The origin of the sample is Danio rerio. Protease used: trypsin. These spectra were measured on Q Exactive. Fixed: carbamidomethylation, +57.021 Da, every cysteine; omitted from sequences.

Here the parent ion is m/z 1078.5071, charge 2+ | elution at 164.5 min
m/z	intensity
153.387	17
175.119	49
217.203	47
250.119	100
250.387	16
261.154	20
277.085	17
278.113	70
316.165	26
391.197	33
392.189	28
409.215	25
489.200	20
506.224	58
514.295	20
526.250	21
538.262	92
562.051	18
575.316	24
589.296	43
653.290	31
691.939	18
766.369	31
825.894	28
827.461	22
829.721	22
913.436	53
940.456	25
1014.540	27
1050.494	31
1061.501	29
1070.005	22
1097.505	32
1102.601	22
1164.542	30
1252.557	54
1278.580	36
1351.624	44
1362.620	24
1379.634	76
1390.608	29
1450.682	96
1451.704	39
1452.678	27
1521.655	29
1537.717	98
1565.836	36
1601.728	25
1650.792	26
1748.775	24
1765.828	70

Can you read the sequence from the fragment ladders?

From precursor m/z 1078.5071 and charge 2+, the neutral mass comes to 2155.000 Da.

y series, read from the C-terminus, starting from water plus a proton (19.018):
y1 175.119: +156.101 = R
y3 409.215: +234.096 = possibly A + Y, or F + S, or H + P
y4 538.262: +129.047 = E
y5 653.290: +115.028 = D
y6 766.369: +113.079 = L/I
y7 913.436: +147.067 = F
y8 1050.494: +137.058 = H
y9 1164.542: +114.048 = N
y10 1278.580: +114.038 = N
y11 1379.634: +101.054 = T
y12 1450.682: +71.048 = A
y13 1537.717: +87.035 = S
y14 1650.792: +113.075 = L/I
y15 1765.828: +115.036 = D
Subtract the last y ion from the whole peptide (MH+): 390.18 = an unassigned stretch

b series, reading in from the N-terminus, initial value a proton (1.007):
b2 278.113: +277.106 = possibly N + Y
b3 391.197: +113.084 = L/I
b4 506.224: +115.027 = D

What the steps support is <277.106>LDLSATNNHFLDE<234.096>R; they leave the rest open. Mass does not tell L from I, so L stands for either.

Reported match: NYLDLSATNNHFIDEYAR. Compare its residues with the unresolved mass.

NY accounts for the 277.106 gap (calc. 277.106).
YA accounts for the 234.096 gap (calc. 234.100).
Its calculated mass is 2154.997 Da, and the precursor gives 2155.000.

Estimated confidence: 0.99
Fragment matches: y1 175.12, a2 250.12, b2 278.11, b3 391.20, y3-17 392.19, y3 409.22, b4-17 489.20, b4 506.22, y4 538.26, y5 653.29, y6 766.37, y14^2 825.89, y7 913.44, y8 1050.49, precursor-17^2 1070.01, y9 1164.54, y10 1278.58, y11-17 1362.62, y11 1379.63, y12 1450.68, y13 1537.72, b14-17 1601.73, y14 1650.79, y15-17 1748.78, y15 1765.83